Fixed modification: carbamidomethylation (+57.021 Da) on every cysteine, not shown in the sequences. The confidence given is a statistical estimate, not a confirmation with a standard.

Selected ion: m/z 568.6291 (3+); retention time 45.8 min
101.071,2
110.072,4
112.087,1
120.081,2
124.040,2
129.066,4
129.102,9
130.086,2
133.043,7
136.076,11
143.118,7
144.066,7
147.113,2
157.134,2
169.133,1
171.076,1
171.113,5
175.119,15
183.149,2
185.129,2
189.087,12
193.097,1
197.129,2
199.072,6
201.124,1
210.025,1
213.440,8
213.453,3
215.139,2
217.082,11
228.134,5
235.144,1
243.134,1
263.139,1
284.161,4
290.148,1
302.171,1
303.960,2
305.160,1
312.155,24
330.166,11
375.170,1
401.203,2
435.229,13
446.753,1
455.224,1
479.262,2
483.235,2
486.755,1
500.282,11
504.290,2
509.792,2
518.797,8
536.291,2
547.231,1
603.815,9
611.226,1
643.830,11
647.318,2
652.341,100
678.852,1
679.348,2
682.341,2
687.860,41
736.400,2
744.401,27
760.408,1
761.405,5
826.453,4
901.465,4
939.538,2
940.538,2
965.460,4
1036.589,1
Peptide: DTLAPGQERPYSTIR
How sure: 99%
Competing matches: none
Modifications: none
Elemental formula: C73H118N22O25
Share of listed intensity explained: 65%
Cleavages seen: 7 of 14
Source protein: Proline-, glutamic acid- and leucine-rich protein 1 (Pelp1, Q9DBD5)
Ion assignments: {"101.07": "Imm-Q", "112.09": "Imm-R-NH3", "136.08": "Imm-Y", "157.13": "int(LA-CO)", "175.12": "y1", "185.13": "int(LA)", "189.09": "a2", "197.13": "int(TL-H2O)", "199.07": "b2-H2O", "215.14": "int(TL)", "217.08": "b2", "302.17": "a3", "312.16": "b3-H2O", "330.17": "b3", "401.20": "b4", "446.75": "y7++", "603.82": "y10++", "643.83": "y11-NH3++", "652.34": "y11++", "678.85": "y12-H2O++", "679.35": "y12-NH3++", "687.86": "y12++", "736.40": "y6", "744.40": "y13++"}
Likely co-fragmented peptide: VAGM(ox)LM(ox)PLDR/2 at m/z 567.79, with b2 171.11, b3 228.13, y2 290.15, b4 375.17, y4 500.28, y5 647.32, y6 760.41

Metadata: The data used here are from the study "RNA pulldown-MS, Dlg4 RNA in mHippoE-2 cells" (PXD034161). The sample derives from Mus musculus. The study seeks RNA-binding proteins that prefer m6A-modified RNA, using a biotinylated RNA bait from a known m6A site in the Dlg4 (PSD-95) mRNA 3'-UTR. Lysates of a mouse hippocampal cell line were pulled down with m6A-RNA, unmodified A-RNA or no RNA, and the eluates were compared by proteomics. Experimental condition: strain: mHippoE-2; material: hippocampal cell line lysate; extract: RNA pulldown, streptavidin-agarose, biotin elution. Digestion was done with trypsin. These spectra were measured on Q Exactive HF.